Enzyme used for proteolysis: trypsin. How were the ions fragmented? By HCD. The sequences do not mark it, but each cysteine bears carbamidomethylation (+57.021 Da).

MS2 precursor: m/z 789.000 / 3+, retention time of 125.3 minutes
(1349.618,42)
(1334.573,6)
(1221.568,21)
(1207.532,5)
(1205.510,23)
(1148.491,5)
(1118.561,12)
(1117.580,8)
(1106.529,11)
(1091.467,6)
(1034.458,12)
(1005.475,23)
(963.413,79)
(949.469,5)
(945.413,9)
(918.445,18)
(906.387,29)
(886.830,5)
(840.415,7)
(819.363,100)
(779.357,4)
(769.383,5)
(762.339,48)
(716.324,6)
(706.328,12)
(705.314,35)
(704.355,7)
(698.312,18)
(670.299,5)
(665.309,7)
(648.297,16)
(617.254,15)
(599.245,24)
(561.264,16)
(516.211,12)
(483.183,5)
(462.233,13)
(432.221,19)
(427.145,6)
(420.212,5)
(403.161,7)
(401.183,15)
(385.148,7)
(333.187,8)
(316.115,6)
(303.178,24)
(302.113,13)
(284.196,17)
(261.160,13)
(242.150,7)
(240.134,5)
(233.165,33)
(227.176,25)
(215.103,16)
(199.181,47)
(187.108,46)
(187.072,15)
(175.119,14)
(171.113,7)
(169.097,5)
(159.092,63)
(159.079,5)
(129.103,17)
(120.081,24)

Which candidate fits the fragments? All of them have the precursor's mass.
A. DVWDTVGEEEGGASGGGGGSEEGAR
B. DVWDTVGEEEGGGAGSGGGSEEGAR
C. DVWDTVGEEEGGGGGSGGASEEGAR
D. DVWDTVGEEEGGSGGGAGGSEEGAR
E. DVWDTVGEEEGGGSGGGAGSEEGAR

The peptide is DVWDTVGEEEGGGAGSGGGSEEGAR (B).

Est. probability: 0.99
Assigned peaks: 159.092: immonium W | 175.119: y1 | 187.072: int(GE) | 187.108: a2 | 215.103: b2 | 302.113: int(WD) | 303.178: y3 | 316.115: int(GEE) | 385.148: int(WDT-H2O) | 401.183: b3 | 403.161: int(WDT) | 432.221: y4 | 516.211: b4 | 561.264: y5 | 599.245: b5-H2O | 617.254: b5 | 648.297: y6 | 698.312: b6-H2O | 705.314: y7 | 716.324: b6 | 762.339: y8 | 819.363: y9 | 906.387: y10 | 945.413: y11-H2O | 963.413: y11 | 1034.458: y12 | 1091.467: y13 | 1148.491: y14 | 1205.510: y15 | 1334.573: y16